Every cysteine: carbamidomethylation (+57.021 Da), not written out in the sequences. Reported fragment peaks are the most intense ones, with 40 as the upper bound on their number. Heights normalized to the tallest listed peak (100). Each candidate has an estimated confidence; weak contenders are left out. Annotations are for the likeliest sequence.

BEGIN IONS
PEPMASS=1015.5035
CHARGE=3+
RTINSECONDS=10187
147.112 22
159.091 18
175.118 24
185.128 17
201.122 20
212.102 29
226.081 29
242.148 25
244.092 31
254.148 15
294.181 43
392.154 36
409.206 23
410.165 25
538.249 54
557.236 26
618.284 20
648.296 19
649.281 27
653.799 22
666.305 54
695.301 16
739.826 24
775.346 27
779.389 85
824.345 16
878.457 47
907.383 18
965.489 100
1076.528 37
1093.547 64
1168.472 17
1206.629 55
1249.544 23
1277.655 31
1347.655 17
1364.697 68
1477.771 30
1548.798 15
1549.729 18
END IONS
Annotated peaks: 147.112 y1 +K, 294.181 y2 +F, 409.206 y3 +D, 538.249 y4 +E, 666.305 y5 +Q, 779.389 y6 +L, 878.457 y7 +V, 965.489 y8 +S, 1093.547 y9 +Q, 1206.629 y10 +L, 1277.655 y11 +A, 1364.697 y12 +S, 1477.771 y13 +I, 244.092 b2 +EN, 1168.472 b10, 648.296 y5-H2O, 649.281 y5-NH3, 1076.528 y9-NH3, 226.081 b2-H2O, 410.165 b4-H2O, 557.236 b5-H2O, 185.128 internal-AI, 201.122 internal-TV, 212.102 internal-NP, 242.148 internal-LQ, 695.301 internal-PSFTFD
Peptide call: ENPSFTFDETVQTAISALQSVLQEDFK, 0.75; or ENPAFTYDETVQTAISALQSVLQEDFK, 0.15
More than one peptide fits the precursor and some of the fragments.

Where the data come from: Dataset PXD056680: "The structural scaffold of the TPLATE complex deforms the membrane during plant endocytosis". Organism(s): Arabidopsis thaliana. The peptides come from proteins digested with trypsin.